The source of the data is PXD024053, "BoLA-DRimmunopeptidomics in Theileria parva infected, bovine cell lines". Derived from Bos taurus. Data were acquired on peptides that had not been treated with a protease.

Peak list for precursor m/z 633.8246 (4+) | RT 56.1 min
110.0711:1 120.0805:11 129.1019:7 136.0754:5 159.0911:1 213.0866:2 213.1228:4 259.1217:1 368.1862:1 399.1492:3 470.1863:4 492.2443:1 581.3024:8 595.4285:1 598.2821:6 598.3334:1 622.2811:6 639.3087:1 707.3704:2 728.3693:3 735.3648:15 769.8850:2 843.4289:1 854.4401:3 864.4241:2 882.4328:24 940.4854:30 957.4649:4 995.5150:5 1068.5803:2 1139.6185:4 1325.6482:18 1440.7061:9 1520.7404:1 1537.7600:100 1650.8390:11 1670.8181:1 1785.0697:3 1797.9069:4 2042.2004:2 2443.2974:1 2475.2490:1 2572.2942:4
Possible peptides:
1. DKSGAYLFLPDGEAKPYVPRDPP | 0.98
Elemental formula: C117H174N28O35; Error: -0.1 ppm; Cleavages seen: 11 of 22; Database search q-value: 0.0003; From protein: Alpha-mannosidase (MAN2A2, E1BGJ4); Observed mass: 2531.269 Da
Fragment matches: y2 (213.1228), y5 (581.3024), y7 (843.4289), y8 (940.4854), y9 (1068.5803), y10 (1139.6185), y13 (1440.7061), y14 (1537.7600), y15 (1650.8390), y16 (1797.9069), b6 (622.2811), b7 (735.3648), b7^2 (368.1862), b8 (882.4328), b9 (995.5150), y14-NH3 (1520.7404), b8-H2O (864.4241), a7 (707.3704), a8 (854.4401), int. PD (213.0866), int. PDGE (399.1492), int. PDGEA (470.1863), int. PDGEAK (598.2821), int. PYVPRD (728.3693), immonium F (120.0805), immonium Y (136.0754)